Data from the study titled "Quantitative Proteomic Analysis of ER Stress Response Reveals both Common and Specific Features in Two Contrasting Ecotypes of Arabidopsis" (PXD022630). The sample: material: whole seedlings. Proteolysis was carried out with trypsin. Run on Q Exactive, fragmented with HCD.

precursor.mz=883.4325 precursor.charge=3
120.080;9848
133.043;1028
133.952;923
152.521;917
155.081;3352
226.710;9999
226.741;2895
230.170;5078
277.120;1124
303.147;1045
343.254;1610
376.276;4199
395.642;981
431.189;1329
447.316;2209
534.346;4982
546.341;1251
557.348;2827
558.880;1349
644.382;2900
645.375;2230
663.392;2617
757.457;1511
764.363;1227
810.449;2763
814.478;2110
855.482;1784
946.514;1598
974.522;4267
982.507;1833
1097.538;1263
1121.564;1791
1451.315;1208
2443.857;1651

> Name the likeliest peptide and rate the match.
[+229.1629]-IVDSIGC[+57.0215]FPGFEDGDFESAK[+229.1629]
Reliability: confident
Other possibilities: n/a

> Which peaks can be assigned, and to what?
120.080 immonium F; 133.043 immonium C(cam); 155.081 int. PG; 230.170 intact tag; 277.120 int. FE; 343.254 b1; 376.276 y1; 431.189 int. PGFE; 447.316 y2; 534.346 y3; 557.348 b3; 644.382 b4; 645.375 y4-H2O; 663.392 y4; 757.457 b5; 764.363 y12++; 810.449 y5; 814.478 b6; 946.514 a7; 974.522 b7; 982.507 y7; 1097.538 y8; 1121.564 b8